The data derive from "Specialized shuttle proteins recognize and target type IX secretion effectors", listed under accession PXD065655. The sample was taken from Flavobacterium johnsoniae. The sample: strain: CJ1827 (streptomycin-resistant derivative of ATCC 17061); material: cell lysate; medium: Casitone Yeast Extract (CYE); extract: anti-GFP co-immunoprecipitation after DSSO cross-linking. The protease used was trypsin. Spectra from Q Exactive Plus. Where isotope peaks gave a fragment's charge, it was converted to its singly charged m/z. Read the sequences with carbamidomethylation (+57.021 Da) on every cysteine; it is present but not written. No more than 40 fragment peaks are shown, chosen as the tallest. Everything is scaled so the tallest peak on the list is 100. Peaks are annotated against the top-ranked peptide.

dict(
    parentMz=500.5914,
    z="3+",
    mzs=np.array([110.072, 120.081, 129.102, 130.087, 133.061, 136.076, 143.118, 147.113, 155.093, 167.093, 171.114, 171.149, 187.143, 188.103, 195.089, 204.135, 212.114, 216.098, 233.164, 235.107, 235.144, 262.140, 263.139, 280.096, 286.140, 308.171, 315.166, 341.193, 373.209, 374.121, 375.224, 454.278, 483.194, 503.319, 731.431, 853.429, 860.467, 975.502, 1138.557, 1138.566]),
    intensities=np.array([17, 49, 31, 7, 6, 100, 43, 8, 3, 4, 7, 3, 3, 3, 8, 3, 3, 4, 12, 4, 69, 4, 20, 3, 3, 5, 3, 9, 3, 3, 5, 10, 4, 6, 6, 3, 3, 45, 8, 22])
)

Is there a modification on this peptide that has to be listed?
Yes. Mods: deamidation on N5.

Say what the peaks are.
147.113 y(1) +K | 262.140 y(2) +D | 375.224 y(3) +I | 503.319 y(4) +K | 731.431 y(6) +EV | 860.467 y(7) +E | 975.502 y(8) +N[+0.9840] | 1138.566 y(9) +Y | 263.139 b(2) +YV | 129.102 y(1)-18 | 130.087 y(1)-17 | 235.144 a(2) | 374.121 N[+0.9840]EE internal | 136.076 Y immonium

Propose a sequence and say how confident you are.
  YVVYN[+0.9840]EEVKIDK (99%)

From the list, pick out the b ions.
b2.

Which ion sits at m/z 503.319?
The ion observed at m/z 503.319 is y(4). It represents the last 4 residues (KIDK), charge 1+.

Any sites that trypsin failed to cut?
1 (after K9).